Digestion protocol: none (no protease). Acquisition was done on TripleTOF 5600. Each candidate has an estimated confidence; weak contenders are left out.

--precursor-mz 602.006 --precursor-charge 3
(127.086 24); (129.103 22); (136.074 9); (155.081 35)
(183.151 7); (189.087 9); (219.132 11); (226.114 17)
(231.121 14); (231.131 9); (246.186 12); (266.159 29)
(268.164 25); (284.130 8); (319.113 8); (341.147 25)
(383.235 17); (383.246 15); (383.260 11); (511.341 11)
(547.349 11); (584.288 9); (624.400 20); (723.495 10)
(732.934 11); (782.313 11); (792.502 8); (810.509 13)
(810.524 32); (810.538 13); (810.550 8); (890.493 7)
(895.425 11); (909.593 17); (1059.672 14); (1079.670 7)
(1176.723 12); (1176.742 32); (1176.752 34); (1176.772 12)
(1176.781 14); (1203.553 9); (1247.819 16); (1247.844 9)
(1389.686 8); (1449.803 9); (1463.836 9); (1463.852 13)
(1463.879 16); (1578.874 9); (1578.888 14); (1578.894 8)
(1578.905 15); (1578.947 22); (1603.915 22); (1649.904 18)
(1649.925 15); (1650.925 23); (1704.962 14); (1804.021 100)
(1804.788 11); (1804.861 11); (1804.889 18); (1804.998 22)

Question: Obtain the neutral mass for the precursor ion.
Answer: With 1.00728 as the proton mass, (m/z − 1.00728) × 3 = 1802.996 Da.

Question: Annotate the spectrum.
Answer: {"b2": 155.081, "y7": 810.524, "y11": 1176.742, "b4": 341.147, "a2": 127.086, "y16 13C": 1650.925, "y12²⁺": 624.400, "y3": 383.235, "y8": 909.593, "y16": 1649.925, "y15": 1578.888, "y14": 1463.852, "y2": 246.186, "b10": 895.425, "y4": 511.341, "y6": 723.495, "y7-H2O": 792.502}

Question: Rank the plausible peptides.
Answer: GPADSEAPGLVSVIKHKV (0.99)

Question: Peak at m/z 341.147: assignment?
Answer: m/z 341.147 = b4; the first 4 residues (GPAD), charge 1+.

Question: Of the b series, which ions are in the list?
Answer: b2, b4 and b10.

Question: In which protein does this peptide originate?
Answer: Protein FAM234A (FAM234A, Q9H0X4), residues 499 to 516.

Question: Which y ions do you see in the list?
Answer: y2, y3, y4, y6, y7, y8, y11, y12, y14, y15 and y16.